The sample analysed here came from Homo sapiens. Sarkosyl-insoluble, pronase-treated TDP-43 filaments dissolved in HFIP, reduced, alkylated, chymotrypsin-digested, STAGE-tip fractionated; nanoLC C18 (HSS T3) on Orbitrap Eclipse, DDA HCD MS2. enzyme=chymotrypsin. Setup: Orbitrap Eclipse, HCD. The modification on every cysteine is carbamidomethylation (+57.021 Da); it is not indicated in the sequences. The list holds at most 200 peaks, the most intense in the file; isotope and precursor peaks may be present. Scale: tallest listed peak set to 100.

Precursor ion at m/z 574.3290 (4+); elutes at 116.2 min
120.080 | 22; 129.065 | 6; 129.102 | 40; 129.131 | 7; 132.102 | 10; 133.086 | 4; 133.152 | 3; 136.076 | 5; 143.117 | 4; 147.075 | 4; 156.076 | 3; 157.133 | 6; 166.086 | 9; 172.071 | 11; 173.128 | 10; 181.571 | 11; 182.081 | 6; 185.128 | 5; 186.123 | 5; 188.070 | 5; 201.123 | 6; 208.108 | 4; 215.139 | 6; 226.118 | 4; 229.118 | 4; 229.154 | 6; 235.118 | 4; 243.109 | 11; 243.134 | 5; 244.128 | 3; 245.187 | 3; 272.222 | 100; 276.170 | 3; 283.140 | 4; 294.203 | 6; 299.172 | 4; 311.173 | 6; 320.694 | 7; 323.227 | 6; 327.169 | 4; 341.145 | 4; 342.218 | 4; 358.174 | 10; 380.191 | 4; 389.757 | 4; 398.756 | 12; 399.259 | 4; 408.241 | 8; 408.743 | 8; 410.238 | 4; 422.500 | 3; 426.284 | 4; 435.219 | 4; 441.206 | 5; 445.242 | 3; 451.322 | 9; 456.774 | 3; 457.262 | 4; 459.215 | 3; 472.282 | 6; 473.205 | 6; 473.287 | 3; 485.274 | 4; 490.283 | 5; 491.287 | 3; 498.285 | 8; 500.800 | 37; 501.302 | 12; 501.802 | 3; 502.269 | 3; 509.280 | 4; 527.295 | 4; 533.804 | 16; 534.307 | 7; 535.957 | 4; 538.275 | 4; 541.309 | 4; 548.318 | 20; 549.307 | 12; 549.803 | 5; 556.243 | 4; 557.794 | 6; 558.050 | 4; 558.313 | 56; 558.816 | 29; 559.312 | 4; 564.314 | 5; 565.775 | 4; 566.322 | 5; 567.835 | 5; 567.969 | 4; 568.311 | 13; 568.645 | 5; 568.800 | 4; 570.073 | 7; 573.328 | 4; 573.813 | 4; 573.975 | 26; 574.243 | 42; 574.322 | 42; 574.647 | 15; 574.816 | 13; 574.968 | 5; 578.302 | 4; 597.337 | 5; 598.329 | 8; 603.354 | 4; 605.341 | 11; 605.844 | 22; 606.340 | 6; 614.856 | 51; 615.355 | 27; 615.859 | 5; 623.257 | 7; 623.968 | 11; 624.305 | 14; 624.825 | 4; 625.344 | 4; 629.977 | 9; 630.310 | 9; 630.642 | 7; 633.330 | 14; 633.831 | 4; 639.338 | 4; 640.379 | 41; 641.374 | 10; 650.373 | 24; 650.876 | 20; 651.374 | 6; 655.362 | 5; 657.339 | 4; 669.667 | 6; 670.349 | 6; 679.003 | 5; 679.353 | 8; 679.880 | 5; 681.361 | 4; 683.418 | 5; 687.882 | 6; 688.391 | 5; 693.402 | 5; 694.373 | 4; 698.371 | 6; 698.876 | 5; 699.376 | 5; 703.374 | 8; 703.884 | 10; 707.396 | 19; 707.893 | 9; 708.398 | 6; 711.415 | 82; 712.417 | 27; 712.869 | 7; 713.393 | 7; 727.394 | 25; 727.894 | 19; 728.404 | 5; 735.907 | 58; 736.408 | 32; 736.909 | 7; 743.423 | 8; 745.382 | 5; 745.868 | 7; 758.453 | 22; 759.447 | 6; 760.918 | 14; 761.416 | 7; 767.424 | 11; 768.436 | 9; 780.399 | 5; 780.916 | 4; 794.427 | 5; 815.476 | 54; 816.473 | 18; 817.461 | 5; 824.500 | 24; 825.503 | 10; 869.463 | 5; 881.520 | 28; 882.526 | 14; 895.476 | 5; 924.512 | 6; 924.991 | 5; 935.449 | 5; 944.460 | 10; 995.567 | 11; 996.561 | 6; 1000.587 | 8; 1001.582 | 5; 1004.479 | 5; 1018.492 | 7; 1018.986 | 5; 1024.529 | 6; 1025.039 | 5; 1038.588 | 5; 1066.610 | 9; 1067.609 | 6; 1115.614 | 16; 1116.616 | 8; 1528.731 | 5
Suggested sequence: LGRVVDALGNAIDGKGPIGSKTR [near certain, 99%]
Chemical formula: C98H172N32O31
Calculated monoisotopic mass: 2293.2866 Da
Matched intensity: 51%
Cleavages seen: 14 of 22
Protein match: ATP synthase F(1) complex subunit alpha, mitochondrial (ATP5F1A, P25705)
Location: 147-169
Taxon: Homo sapiens
Neutral mass: 2293.287 Da
Specificity: one end was not made by the enzyme
Residues the ladder does not order: L1-V4, V5-D6, G14-K15, G19-K21, T22-R23
Assigned peaks: 276.170 is y2+, 548.318 is y5+, 758.453 is y7+, 815.476 is y8+, 408.241 is y8++, 1000.587 is y10+, 500.800 is y10++, 1115.614 is y11+, 558.313 is y11++, 614.856 is y12++, 410.238 is y12+++, 650.373 is y13++, 707.396 is y14++, 735.907 is y15++, 426.284 is b4+, 640.379 is b6+, 320.694 is b6++, 711.415 is b7+, 824.500 is b8+, 881.520 is b9+, 995.567 is b10+, 498.285 is b10++, 1066.610 is b11+, 533.804 is b11++, 817.461 is b17++, 473.287 is y4-H2O+, 549.307 is y11-H2O++, 605.844 is y12-H2O++, 641.374 is y13-H2O++, 727.394 is y15-NH3++, 693.402 is b7-H2O+, 143.117 is a2+, 683.418 is a7+, 570.073 is precursor-NH3++++, 157.133 is internal AL-CO, 172.071 is internal GN, 185.128 is internal AL, 186.123 is internal GK, 201.123 is internal ID-CO, 229.118 is internal ID, 243.109 is internal GNA, 299.172 is internal NAI, 358.174 is internal DGKG, 408.743 is y8++ isotope, 501.302 is y10++ isotope, 501.802 is y10++ 2nd isotope, 534.307 is b11++ isotope, 558.816 is y11++ isotope, 559.312 is y11++ 2nd isotope, 606.340 is y12-H2O++ isotope, 615.355 is y12++ isotope, 615.859 is y12++ 2nd isotope, 650.876 is y13++ isotope, 651.374 is y13++ 2nd isotope, 707.893 is y14++ isotope, 708.398 is y14++ 2nd isotope, 712.417 is b7+ isotope, 727.894 is y15-NH3++ isotope, 736.408 is y15++ isotope, 736.909 is y15++ 2nd isotope, 816.473 is y8+ isotope, 825.503 is b8+ isotope, 882.526 is b9+ isotope, 1001.582 is y10+ isotope, 1067.609 is b11+ isotope, 1116.616 is y11+ isotope